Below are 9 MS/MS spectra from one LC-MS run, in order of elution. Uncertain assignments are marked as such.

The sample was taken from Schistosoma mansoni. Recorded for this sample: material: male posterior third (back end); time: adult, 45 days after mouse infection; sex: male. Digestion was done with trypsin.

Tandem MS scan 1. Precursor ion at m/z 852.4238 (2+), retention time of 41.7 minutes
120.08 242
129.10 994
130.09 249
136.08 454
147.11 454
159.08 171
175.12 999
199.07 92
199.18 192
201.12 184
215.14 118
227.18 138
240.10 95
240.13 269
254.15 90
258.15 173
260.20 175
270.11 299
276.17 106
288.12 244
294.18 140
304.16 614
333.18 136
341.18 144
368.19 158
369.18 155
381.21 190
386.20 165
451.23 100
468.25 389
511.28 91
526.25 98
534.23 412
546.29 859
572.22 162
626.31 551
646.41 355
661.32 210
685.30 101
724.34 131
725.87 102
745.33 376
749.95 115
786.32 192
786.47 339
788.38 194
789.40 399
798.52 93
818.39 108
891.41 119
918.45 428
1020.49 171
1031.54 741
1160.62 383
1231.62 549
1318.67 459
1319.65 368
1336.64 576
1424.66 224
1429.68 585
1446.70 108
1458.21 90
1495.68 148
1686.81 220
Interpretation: KEQSAEIEKDLEER
Est. probability: 0.99
Also possible: -
Theoretical neutral mass: 1702.8374 Da
Share of listed intensity explained: 40%
Bonds covered: 11 of 13
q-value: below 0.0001
Source protein: Tropomyosin-1 (A0A5K4FBW8)
Labelled peaks:
175.12,y1
240.13,b2-18
258.15,b2
270.11,SAE-18 internal
288.12,SAE internal
304.16,y2
368.19,b3-18
369.18,b3-17
386.20,b3
546.29,y4
661.32,y5
788.38,y13^2+
789.40,y6
918.45,y7
1031.54,y8
1231.62,y10
1429.68,y12-17
1446.70,y12

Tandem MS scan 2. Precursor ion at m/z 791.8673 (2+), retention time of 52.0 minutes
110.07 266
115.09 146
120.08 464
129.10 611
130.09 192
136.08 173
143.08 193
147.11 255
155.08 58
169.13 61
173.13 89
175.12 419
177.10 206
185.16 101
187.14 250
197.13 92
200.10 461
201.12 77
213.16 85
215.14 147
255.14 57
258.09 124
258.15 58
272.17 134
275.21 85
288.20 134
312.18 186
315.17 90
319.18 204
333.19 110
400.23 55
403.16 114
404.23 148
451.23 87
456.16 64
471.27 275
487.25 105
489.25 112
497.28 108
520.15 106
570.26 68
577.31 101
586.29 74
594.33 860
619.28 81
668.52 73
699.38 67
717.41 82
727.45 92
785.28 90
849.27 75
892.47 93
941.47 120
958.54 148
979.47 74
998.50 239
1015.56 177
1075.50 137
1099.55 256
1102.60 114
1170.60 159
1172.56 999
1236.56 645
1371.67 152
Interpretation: AAGFPC(cam)M(ox)DAEELKK
Est. probability: 0.99
Also possible: -
Theoretical neutral mass: 1581.7167 Da
Share of listed intensity explained: 38%
Bonds covered: 8 of 13
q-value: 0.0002
Labelled peaks:
115.09,a2
120.08,immonium F
129.10,y1-18
130.09,y1-17
143.08,b2
147.11,y1
200.10,b3
275.21,y2
520.15,PC(cam)M(ox)D internal
570.26,y9^2+
717.41,y6
979.47,y8
1172.56,y10-64
1236.56,y10

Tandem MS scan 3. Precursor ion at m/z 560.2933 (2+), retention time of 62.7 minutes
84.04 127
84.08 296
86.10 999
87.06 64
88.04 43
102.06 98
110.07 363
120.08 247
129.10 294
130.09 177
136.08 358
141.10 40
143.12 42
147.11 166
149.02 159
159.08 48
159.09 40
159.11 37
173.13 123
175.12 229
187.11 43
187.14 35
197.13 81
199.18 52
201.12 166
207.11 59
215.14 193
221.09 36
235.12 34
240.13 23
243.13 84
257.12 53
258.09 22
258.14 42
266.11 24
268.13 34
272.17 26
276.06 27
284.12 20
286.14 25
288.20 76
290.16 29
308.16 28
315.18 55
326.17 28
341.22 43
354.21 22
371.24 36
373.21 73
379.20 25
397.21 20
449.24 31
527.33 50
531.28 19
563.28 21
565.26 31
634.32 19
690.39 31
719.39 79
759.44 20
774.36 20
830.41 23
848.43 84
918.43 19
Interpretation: SAIESC(cam)LIAR
Est. probability: 0.90
Also possible: -
Theoretical neutral mass: 1118.5754 Da
Share of listed intensity explained: 29%
Bonds covered: 4 of 9
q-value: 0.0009
Source protein: Multifunctional fusion protein (A0A3Q0KGZ5)
Labelled peaks:
84.04,immonium E-18
86.10,immonium L/I
102.06,immonium E
159.08,b2
175.12,y1
308.16,y5-17^2+
719.39,y6
830.41,y7-18
848.43,y7

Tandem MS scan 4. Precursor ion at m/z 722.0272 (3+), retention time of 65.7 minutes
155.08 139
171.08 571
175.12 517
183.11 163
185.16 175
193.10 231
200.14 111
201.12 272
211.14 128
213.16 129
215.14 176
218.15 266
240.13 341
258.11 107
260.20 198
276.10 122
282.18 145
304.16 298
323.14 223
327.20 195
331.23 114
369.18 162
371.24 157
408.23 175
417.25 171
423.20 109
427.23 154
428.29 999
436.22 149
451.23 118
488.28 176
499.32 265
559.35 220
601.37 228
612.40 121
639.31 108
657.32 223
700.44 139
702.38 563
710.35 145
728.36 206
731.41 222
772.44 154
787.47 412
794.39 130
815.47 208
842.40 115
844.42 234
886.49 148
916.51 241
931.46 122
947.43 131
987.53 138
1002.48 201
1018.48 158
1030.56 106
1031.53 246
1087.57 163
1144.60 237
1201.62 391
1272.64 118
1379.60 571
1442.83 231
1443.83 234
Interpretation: EKELEM(ox)QTKDEEVAEVLK
Est. probability: 0.90
Also possible: -
Theoretical neutral mass: 2163.0617 Da
Share of listed intensity explained: 13%
Bonds covered: 5 of 17
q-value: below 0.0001
Labelled peaks:
240.13,b2-18
260.20,y2
369.18,b3-18
559.35,y5
787.47,y7
916.51,y8
1031.53,y9

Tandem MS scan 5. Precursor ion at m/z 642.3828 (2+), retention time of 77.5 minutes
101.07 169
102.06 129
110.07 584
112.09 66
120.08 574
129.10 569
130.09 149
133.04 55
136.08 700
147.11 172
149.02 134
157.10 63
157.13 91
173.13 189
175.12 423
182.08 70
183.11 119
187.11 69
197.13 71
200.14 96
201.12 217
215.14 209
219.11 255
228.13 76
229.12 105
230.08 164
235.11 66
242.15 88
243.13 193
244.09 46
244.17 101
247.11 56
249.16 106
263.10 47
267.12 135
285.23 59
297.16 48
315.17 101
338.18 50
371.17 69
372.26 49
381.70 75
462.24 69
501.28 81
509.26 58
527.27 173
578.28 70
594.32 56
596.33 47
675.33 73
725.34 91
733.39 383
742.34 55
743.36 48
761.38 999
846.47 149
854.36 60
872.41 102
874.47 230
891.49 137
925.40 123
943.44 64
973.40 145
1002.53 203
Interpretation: LELENISIKPK
Est. probability: 0.90
Also possible: -
Theoretical neutral mass: 1282.7497 Da
Share of listed intensity explained: 15%
Bonds covered: 4 of 10
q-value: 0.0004
Source protein: Dynactin subunit 1 (A0A3Q0KPL2)
Labelled peaks:
102.06,immonium E
129.10,y1-18
130.09,y1-17
147.11,y1
215.14,a2
243.13,b2
244.17,y2
372.26,y3

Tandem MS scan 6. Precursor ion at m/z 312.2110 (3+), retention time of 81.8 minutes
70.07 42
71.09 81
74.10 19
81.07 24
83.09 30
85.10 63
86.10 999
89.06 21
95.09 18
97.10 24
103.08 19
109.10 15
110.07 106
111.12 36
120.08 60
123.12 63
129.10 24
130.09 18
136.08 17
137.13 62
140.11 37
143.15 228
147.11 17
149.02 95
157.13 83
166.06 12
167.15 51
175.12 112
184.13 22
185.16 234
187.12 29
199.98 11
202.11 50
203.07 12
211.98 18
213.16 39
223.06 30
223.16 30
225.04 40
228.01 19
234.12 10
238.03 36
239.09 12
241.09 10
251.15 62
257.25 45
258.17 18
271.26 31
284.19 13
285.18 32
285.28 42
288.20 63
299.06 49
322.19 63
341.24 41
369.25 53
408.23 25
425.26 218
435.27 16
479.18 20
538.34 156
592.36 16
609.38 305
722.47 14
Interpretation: LVIALHLR
Est. probability: 0.99
Also possible: -
Theoretical neutral mass: 933.6124 Da
Share of listed intensity explained: 58%
Bonds covered: 6 of 7
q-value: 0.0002
Source protein: Glycos_transf_1 domain-containing protein (A0A5K4F0U1)
Labelled peaks:
86.10,immonium L/I
110.07,immonium H
175.12,y1
185.16,a2
213.16,b2
223.16,LH-28 internal
251.15,LH internal
288.20,y2
322.19,ALH internal
408.23,y3-17
425.26,y3
435.27,IALH internal
538.34,y4
592.36,y5-17
609.38,y5
722.47,y6

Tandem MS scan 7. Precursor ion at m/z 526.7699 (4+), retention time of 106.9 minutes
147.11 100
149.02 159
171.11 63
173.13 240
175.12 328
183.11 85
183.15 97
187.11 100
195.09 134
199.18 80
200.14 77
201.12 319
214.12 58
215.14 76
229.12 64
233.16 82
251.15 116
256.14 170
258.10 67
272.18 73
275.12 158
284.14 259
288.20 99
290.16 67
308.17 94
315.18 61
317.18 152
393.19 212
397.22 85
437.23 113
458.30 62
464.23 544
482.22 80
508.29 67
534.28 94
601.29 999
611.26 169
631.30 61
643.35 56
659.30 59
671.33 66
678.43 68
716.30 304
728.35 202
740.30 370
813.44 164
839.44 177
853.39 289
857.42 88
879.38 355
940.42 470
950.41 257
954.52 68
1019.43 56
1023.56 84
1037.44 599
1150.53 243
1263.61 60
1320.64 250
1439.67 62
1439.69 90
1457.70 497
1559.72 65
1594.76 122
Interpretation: LPWIHHGILSAYDHASMR
Est. probability: 0.99
Also possible: -
Theoretical neutral mass: 2103.0472 Da
Share of listed intensity explained: 64%
Bonds covered: 14 of 17
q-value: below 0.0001
Source protein: Cytochrome C1, putative (G4LZ24)
Labelled peaks:
171.11,GI internal
173.13,LS-28 internal
175.12,y1
183.11,LS-18 internal
183.15,a2
195.09,HG internal
201.12,LS internal
251.15,IH internal
256.14,PW-28 internal
275.12,HH internal
284.14,PW internal
308.17,HGI internal
315.18,b5-18^2+
393.19,y3
397.22,b3
437.23,WIH internal
464.23,y4
534.28,PWIH internal
601.29,y5
716.30,y6
879.38,y7
950.41,y8
954.52,b8
1019.43,y9-18
1037.44,y9
1150.53,y10
1263.61,y11
1320.64,y12
1439.69,y13-18
1457.70,y13
1594.76,y14

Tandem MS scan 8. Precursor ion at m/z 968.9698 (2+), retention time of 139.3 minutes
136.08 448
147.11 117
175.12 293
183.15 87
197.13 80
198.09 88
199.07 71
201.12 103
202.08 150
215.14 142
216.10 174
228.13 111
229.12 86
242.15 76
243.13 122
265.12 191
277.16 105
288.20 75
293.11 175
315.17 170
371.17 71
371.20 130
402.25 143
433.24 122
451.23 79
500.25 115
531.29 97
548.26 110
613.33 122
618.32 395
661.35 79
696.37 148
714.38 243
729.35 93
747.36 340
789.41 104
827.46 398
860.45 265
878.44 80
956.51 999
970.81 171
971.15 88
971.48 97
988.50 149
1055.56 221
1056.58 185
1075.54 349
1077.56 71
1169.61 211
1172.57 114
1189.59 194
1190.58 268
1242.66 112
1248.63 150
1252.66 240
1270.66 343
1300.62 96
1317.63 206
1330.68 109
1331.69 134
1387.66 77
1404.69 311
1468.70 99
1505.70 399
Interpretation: YESNIADLEIQLDTANK
Est. probability: 0.90
Also possible: -
Theoretical neutral mass: 1935.9426 Da
Share of listed intensity explained: 15%
Bonds covered: 7 of 16
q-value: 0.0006
Labelled peaks:
136.08,immonium Y
147.11,y1
265.12,a2
293.11,b2
315.17,y3-17
433.24,y4
548.26,y5
661.35,y6
789.41,y7
878.44,y16-18^2+
1330.68,y12

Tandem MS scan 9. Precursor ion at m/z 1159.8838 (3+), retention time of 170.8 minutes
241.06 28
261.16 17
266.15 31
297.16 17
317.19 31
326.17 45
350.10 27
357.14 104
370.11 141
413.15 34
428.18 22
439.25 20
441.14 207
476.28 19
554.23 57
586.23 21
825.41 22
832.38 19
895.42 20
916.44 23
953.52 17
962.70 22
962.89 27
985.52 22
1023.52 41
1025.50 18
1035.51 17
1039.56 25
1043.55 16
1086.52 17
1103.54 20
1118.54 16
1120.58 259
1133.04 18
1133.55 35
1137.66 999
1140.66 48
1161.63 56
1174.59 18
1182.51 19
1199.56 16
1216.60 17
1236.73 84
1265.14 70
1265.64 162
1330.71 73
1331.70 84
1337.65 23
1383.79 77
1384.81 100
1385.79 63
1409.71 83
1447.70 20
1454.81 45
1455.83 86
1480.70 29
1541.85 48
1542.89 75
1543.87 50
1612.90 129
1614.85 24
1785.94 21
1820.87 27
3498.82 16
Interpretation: IDC(cam)STDGSLPPAPISFSIEC(cam)PLPPTAVVEHDR
Est. probability: 0.60
Also possible: -
Labelled peaks:
825.41,y7
1023.52,y9
1103.54,y10-17
1120.58,y10
1216.60,y22^2+
1265.14,y23^2+
1265.64,y23^2+ 13C
1330.71,y12